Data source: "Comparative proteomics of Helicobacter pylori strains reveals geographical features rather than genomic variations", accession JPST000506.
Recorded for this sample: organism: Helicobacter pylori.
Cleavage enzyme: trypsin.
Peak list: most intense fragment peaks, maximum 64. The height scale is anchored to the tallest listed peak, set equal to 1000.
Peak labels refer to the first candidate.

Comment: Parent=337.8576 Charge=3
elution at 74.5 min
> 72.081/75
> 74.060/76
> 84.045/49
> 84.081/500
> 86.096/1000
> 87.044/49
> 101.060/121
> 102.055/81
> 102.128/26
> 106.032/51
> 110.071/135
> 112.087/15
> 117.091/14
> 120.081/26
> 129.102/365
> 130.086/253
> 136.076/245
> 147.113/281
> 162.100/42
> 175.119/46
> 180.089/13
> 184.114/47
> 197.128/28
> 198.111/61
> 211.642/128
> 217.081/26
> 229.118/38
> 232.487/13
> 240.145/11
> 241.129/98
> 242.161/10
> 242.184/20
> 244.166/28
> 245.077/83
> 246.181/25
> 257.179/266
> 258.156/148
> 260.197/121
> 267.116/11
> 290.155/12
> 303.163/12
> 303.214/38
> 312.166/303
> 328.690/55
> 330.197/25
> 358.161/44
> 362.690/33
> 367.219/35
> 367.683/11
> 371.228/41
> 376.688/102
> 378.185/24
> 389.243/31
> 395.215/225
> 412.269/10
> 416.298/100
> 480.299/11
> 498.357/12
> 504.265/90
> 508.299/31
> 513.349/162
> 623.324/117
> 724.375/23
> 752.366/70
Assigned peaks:
ion	m/z
y1 +K	147.11
y1^2	74.06
y2 +I	260.20
y3 +E	389.24
y4 +D	504.27
b2 +TR	258.16
b3 +H	395.22
b3^2	198.11
b4 +I	508.30
b5 +D	623.32
b5^2	312.17
b6 +E	752.37
b6^2	376.69
y1-H2O	129.10
y1-NH3	130.09
y3-H2O	371.23
b2-H2O	240.15
b2-NH3	241.13
b3-NH3	378.19
b5-H2O^2	303.16
b6-H2O^2	367.68
a3	367.22
a6	724.38
DE-CO internal	217.08
ID internal	229.12
DE internal	245.08
IDE internal	358.16
E-H2O immonium	84.05
K-NH3 immonium	84.08
L/I immonium	86.10
E immonium	102.06
H immonium	110.07
R-NH3 immonium	112.09
Proposed peptides:
* TRHIDEIK, probability 0.99
Modifications: none; Mass error: +0.1 ppm; Intensity explained: 72%; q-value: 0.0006; Protein: GTPase Der (der, A0ABD6QUW3); Residues: 354-361; Residues the ladder does not order: T1-R2